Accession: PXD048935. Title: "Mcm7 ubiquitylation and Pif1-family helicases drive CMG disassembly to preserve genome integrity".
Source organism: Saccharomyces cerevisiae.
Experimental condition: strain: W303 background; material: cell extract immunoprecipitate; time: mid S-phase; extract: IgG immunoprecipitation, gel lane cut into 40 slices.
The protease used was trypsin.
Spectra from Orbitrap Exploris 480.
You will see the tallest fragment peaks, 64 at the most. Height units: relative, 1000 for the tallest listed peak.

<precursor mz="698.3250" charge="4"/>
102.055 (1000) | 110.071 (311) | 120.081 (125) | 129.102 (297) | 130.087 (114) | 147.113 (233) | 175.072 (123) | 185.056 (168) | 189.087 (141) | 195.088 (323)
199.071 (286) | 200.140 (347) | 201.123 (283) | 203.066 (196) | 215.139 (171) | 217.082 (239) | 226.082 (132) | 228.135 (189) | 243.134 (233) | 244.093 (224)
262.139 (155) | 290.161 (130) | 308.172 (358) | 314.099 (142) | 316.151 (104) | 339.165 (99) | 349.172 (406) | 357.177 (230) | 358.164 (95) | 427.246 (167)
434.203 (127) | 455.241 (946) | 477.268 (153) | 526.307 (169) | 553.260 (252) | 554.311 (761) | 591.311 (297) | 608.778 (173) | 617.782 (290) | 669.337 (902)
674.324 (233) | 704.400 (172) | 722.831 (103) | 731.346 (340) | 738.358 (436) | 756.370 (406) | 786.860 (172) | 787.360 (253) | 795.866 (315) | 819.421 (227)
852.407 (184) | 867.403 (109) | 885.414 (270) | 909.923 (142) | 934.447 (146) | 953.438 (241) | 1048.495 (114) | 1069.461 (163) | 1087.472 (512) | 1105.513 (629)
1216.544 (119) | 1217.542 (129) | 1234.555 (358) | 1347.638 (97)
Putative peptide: HGLFVDSESDLENLEGNDDINKSDK - 99%
Modified residues: none; Monoisotopic mass: 2789.2628 Da; Precursor mass error: +2.9 ppm; Explained intensity: 96%; Bonds covered: 23 of 24; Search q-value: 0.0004; Protein's organism: Saccharomyces cerevisiae; Order not fixed by the main ion series: H1-G2
Annotated peaks: 102.055 = E immonium; 110.071 = H immonium; 120.081 = F immonium; 129.102 = y1-H2O; 130.087 = y1-NH3; 147.113 = y1; 175.072 = internal DS-CO; 185.056 = internal DS-H2O; 189.087 = internal SE-CO; 195.088 = b2; 199.071 = internal SE-H2O; 200.140 = internal NL-CO; 203.066 = internal DS; 215.139 = internal LE-CO; 217.082 = internal SE; 226.082 = internal EN-H2O; 228.135 = internal NL; 243.134 = internal LE; 244.093 = internal EN; 262.139 = y2; 290.161 = b3-H2O; 308.172 = b3; 316.151 = internal SDL; 339.165 = internal LEN-H2O; 349.172 = y3; 357.177 = internal LEN; 358.164 = internal DLE; 427.246 = a4; 434.203 = b8-H2O 2+; 455.241 = b4; 477.268 = y4; 553.260 = y10 2+; 554.311 = b5; 591.311 = y5; 608.778 = y11-H2O 2+; 617.782 = y11 2+; 669.337 = b6; 674.324 = y12 2+; 704.400 = y6; 722.831 = y13-NH3 2+; 731.346 = y13 2+; 738.358 = b7-H2O; 756.370 = b7; 786.860 = y14-H2O 2+; 787.360 = y14-NH3 2+; 795.866 = y14 2+; 819.421 = y7; 852.407 = y15 2+; 867.403 = b8-H2O; 885.414 = b8; 909.923 = y16 2+; 934.447 = y8; 953.438 = y17 2+; 1048.495 = y9; 1069.461 = b10-H2O; 1087.472 = b10; 1105.513 = y10; 1216.544 = y11-H2O; 1217.542 = y11-H2O 13C; 1234.555 = y11; 1347.638 = y12